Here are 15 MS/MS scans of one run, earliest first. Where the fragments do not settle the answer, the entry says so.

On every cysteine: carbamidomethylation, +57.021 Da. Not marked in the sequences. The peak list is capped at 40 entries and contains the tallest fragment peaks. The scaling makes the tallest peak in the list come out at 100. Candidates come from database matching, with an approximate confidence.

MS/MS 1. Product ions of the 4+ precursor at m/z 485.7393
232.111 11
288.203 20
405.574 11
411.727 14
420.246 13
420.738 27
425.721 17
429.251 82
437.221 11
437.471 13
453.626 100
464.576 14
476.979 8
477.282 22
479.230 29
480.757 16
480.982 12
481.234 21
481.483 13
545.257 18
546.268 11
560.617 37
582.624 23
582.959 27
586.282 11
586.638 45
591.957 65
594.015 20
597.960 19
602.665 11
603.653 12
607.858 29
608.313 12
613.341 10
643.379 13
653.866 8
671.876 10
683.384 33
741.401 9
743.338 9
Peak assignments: 545.26 y9^2, 560.62 y14^3, 425.72 b7^2, 546.27 b14^3, 591.96 b15^3 +H, 232.11 a2, 480.98 parent-H2O^4, 481.23 parent-NH3^4, 481.48 parent-NH3^4 isotope
Best match: CVLRSPHVNSNSREHF with an M+1 precursor, 50%

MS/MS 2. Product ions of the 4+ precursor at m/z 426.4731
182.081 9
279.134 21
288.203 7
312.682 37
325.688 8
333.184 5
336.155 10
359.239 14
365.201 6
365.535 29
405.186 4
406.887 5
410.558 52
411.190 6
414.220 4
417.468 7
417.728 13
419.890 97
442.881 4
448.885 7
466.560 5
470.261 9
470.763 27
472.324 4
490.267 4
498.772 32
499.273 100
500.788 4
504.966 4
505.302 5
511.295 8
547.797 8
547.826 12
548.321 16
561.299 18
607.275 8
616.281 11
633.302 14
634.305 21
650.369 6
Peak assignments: 288.20 y2 +RL, 359.24 y3 +A, 472.32 y4 +L, 616.28 b11^2, 411.19 b11^3, 448.89 b12^3 +L, 607.28 b11-H2O^2
Best match: KLPRACM[+15.9949]AN[+0.9840]GDLARL, 30%

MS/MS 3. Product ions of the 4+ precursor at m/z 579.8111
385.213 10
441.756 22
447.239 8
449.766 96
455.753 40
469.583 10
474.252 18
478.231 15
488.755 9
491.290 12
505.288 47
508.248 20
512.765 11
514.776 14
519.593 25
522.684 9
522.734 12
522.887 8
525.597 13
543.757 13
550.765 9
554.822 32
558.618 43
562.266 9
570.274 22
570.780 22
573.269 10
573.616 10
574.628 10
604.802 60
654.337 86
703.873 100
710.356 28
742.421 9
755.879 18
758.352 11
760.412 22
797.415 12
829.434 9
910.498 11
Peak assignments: 478.23 y8^2, 604.80 y11^2 +GPV, 654.34 y12^2 +V, 703.87 y13^2 +V, 469.58 y13^3, 760.41 y14^2 +L, 797.42 b7, 910.50 b8 +L, 455.75 b8^2, 505.29 b9^2 +V, 554.82 b10^2 +V, 447.24 b8-NH3^2
Best match: SPEQKNILVVGPVPGKKYSEM[+15.9949], 65% / SPEQKNILVVGPVP[+15.9949]GKKYSEM, 25%
Too few site-determining ions to place the modification firmly.

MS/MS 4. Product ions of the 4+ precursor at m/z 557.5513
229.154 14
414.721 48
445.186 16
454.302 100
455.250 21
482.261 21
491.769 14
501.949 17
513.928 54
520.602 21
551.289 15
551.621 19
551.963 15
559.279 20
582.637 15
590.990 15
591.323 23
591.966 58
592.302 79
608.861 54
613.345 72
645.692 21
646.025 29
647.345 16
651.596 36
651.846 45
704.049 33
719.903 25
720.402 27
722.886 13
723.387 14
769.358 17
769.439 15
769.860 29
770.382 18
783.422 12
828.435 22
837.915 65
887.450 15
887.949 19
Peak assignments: 229.15 y2 +PL, 454.30 y4 +PK, 783.42 y7 +DDV, 590.99 y16^3, 722.89 b13^2, 482.26 b13^3, 520.60 b14^3 +D, 837.92 b15^2 +D, 887.45 b16^2 +V, 591.97 b16^3, 591.32 y16^3 isotope, 592.30 b16^3 isotope, 723.39 b13^2 isotope, 887.95 b16^2 isotope
Best match: KQAEGKAPRFYPADDVPKPL, 90%

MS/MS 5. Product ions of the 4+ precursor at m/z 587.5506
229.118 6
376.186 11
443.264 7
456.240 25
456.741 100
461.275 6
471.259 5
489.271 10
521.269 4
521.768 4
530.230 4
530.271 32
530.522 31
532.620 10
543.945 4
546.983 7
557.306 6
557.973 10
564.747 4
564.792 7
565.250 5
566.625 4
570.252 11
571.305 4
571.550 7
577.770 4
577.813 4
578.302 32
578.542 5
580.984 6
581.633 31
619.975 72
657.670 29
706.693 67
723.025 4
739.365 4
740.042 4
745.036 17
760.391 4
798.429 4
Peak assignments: 798.43 y16^2, 532.62 y16^3, 581.63 y17^3 +M[+15.9949], 619.98 y18^3 +D, 657.67 y19^3 +I, 706.69 y20^3 +F, 530.27 y20^4, 745.04 y21^3 +D, 229.12 b2 +ID, 376.19 b3 +F, 489.27 b4 +I, 577.81 y11-NH3^2, 471.26 b4-H2O, 461.28 a4, 530.52 y20^4 isotope
Best match: IDFIDM[+15.9949]PAQGAKGTEGRPAKDL with an M+1 precursor, 90%

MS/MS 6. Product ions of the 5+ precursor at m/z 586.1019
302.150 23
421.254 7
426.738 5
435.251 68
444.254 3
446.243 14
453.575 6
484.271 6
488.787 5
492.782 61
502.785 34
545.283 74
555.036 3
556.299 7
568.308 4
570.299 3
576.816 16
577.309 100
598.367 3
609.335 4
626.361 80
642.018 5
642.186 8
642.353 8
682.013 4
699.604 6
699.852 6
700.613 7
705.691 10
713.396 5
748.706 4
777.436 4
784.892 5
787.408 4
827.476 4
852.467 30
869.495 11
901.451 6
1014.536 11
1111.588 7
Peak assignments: 453.58 y12^3, 682.01 y19^3, 705.69 y20^3 +A, 748.71 y21^3 +E, 570.30 b6, 784.89 b16^2
Best match: GAVRGELEASQAGRADAERRARDVSGEL, 60%

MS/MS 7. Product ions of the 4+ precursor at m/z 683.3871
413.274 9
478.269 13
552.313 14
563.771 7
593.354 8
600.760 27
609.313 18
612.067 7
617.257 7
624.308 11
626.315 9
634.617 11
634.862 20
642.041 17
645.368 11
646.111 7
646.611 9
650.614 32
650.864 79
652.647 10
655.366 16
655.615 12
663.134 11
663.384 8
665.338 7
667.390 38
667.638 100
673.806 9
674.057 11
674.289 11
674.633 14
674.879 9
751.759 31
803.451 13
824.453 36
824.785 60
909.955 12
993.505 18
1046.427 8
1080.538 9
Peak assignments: no assignments
Best match: not identified

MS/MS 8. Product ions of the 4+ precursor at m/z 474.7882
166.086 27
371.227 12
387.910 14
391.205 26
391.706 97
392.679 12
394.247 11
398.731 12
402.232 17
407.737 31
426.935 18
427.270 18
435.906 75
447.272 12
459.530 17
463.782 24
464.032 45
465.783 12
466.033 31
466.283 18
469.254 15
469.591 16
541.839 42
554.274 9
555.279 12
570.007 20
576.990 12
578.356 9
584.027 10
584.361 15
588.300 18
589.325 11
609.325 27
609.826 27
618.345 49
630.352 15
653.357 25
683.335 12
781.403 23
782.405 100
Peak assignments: no assignments
Best match: unknown

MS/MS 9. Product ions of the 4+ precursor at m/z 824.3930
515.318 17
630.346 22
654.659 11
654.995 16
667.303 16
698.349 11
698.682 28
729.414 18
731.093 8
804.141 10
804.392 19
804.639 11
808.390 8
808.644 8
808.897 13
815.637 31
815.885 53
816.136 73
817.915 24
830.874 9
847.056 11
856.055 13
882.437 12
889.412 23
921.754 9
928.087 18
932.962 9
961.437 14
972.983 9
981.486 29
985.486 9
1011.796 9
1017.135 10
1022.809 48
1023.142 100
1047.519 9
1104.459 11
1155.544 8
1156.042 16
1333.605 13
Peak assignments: 515.32 y5, 630.35 y6 +D, 729.41 y7 +V, 817.92 y15^2, 882.44 y16^2 +E, 932.96 y17^2 +T, 981.49 y18^2 +P, 654.66 y18^3, 1155.54 y21^2 +SM[+15.9949]N, 985.49 b9, 1333.61 b12 +SM[+15.9949]N, 667.30 b12^2, 830.87 b15^2 +PTE, 856.06 b23^3, 1022.81 b28^3, 808.39 parent-CH4SO^4, 655.00 y18^3 isotope, 808.64 parent-CH4SO^4 isotope, 808.90 parent-CH4SO^4 2nd isotope, 1023.14 b28^3 isotope, 1156.04 y21^2 isotope
Best match: LGDNCVRAVSM[+15.9949]NPTEGLMRGM[+31.9898]EVVDTGKPL, 20% / LGDNCVRAVSM[+15.9949]NPTEGLM[+31.9898]RGMEVVDTGKPL, 15%
Too few site-determining ions to place the modification firmly.

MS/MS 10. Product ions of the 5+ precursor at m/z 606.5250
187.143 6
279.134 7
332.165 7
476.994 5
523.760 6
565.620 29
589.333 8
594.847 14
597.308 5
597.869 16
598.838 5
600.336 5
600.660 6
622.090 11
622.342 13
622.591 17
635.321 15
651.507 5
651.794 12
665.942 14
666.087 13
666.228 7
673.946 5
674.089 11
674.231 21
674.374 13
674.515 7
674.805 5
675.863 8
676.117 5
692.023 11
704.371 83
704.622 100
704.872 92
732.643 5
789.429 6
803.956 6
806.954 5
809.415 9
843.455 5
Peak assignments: no assignments
Best match: HETDIVRDLQHRVNARHRARAQRHG, 25%

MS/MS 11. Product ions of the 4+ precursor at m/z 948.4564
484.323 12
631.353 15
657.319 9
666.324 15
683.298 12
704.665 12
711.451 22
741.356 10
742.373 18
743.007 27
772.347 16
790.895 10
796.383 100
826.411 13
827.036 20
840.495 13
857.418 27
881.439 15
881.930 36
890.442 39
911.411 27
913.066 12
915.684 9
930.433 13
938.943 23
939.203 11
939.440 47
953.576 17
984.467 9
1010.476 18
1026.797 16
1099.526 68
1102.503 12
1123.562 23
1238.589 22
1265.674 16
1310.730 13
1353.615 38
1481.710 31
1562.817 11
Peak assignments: 484.32 y4, 711.45 y7 +GGL, 840.50 y8 +E, 953.58 y9 +L, 1310.73 y12 +EEV, 1562.82 y14 +HD, 857.42 b8, 666.32 b22^3, 704.67 b23^3 +D, 743.01 b24^3 +D, 827.04 b26^3 +HD, 913.07 b28^3 +EE, 1026.80 b31^3 +VLE, 1102.50 b34^3 +GGL, 1123.56 b11-H2O, 1238.59 b13-NH3
Best match: RAEAERSGRGAGGAGEAGGLADDDHDEEVLEGGLPVRL with an M+2 precursor, 90%

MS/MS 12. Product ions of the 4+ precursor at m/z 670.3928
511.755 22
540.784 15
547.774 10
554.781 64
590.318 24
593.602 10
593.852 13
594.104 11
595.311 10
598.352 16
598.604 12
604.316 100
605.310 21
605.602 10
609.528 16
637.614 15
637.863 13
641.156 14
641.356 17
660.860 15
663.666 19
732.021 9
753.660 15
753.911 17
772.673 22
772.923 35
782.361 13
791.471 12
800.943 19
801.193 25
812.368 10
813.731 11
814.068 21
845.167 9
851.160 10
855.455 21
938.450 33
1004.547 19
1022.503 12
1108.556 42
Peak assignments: 791.47 y16^2
Best match: KGTGLVGVVASGAPGKAGKVVDALTAKVQ, 30%

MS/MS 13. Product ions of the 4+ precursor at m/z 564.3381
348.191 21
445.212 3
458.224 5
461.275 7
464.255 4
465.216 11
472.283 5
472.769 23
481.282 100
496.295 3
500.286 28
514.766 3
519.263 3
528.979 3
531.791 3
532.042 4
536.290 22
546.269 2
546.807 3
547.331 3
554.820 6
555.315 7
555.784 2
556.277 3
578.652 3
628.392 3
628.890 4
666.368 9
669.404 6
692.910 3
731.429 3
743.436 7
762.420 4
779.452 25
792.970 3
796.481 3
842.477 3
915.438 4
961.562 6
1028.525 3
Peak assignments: 628.39 y11^2, 692.91 y12^2 +E, 743.44 y13^2 +T, 792.97 y14^2 +V, 528.98 y14^3, 669.40 b7, 628.89 y11^2 isotope
Best match: RIAATGVVTELDADVRVVKKL with an M+1 precursor, 60%

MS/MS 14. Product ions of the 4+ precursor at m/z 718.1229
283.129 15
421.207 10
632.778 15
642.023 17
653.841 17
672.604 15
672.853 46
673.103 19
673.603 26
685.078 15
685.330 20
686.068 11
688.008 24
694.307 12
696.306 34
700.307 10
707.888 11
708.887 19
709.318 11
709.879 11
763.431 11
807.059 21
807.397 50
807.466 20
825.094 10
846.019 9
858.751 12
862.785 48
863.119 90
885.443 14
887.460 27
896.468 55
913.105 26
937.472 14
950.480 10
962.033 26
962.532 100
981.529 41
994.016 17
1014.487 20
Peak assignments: no assignments
Best match: unknown

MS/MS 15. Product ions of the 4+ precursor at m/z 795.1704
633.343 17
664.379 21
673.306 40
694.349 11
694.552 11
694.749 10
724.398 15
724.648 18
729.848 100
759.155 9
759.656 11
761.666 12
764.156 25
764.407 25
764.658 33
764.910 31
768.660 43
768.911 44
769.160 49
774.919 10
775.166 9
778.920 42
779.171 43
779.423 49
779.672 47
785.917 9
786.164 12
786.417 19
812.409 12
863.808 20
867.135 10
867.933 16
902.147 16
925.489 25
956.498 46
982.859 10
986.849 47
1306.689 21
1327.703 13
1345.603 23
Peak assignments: 633.34 y11^2, 863.81 y23^3, 902.15 y24^3 +D, 956.50 b18^2, 986.85 b27^3, 778.92 parent-CH4SO^4, 779.17 parent-CH4SO^4 isotope, 779.42 parent-CH4SO^4 2nd isotope, 779.67 parent-CH4SO^4 3rd isotope
Best match: GSSQIDLSVRGQIERVADQLTKEM[+15.9949]TAKLS with an M+1 precursor, 60%

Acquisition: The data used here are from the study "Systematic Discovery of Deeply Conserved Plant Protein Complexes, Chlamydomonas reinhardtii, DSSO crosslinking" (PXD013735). The sample material stems from Chlamydomonas reinhardtii. Sample conditions: run type: fraction series; strain: UTEX 90; material: whole-cell native extract; treatment: DSSO crosslinking (0.5 mM, 1 hour); extract: size exclusion chromatography fraction of native extract; fraction: SEC fraction 6. The digesting enzyme was chymotrypsin. Spectra from Orbitrap Fusion Lumos, fragmentation method CID.